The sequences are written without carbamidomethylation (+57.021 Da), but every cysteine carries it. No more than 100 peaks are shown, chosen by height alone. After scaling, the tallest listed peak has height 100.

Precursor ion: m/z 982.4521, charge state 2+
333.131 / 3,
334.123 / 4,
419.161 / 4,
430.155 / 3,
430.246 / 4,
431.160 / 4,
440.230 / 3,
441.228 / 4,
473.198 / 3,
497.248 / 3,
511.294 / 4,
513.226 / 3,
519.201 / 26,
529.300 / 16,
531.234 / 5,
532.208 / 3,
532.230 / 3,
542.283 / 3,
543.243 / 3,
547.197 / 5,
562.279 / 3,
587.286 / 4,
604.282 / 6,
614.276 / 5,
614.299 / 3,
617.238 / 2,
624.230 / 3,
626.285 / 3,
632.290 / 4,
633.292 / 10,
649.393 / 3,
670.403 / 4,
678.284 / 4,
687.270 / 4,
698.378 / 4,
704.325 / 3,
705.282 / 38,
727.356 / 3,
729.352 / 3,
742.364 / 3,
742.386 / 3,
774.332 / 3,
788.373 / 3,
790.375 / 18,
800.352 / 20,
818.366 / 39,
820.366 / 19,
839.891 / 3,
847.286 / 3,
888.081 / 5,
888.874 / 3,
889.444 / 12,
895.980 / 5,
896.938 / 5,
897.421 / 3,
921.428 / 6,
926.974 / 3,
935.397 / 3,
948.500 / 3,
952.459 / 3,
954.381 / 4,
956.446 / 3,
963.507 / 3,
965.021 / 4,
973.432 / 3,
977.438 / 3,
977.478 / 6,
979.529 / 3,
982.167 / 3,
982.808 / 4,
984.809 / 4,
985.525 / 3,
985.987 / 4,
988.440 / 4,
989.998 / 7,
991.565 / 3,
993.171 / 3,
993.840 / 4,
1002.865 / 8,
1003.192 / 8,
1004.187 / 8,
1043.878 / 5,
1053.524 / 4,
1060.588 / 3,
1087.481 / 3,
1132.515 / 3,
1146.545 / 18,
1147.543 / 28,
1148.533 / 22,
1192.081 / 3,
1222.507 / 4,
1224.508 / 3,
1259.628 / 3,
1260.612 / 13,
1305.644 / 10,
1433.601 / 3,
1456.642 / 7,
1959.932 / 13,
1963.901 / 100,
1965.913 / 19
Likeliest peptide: WTCAWLPCFPDQGAVR
Reliability: highly likely, 90%
Mass error: +1.4 ppm
Cleavages seen: 5 of 15
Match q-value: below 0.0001
Source protein: SpsF-related cytidylyltransferase (CCNA_02946, A0A0H3CBW8)
Organism: Caulobacter vibrioides
Precursor neutral mass: 1962.890 Da
Order taken from the database: W1-A4, P7-C8, P10-R16
Labelled peaks:
precursor: 1963.90
b6: 818.37
b5: 705.28
b4: 519.20
b6-H2O: 800.35
y10: 1146.55
a6: 790.38
y8: 889.44
b5-H2O: 687.27
b9: 1222.51
b7-H2O: 897.42
y7: 742.39
y11: 1259.63
b3-H2O: 430.16
precursor-H2O++: 973.43
internal-PCFPD: 617.24

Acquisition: The sample originates from Caulobacter vibrioides NA1000. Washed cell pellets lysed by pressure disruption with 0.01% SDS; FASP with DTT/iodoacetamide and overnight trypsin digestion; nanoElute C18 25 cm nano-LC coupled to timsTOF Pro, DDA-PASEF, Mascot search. Experimental condition: strain: NA1000; material: whole cells. The sample was digested using trypsin. The instrument was timsTOF Pro.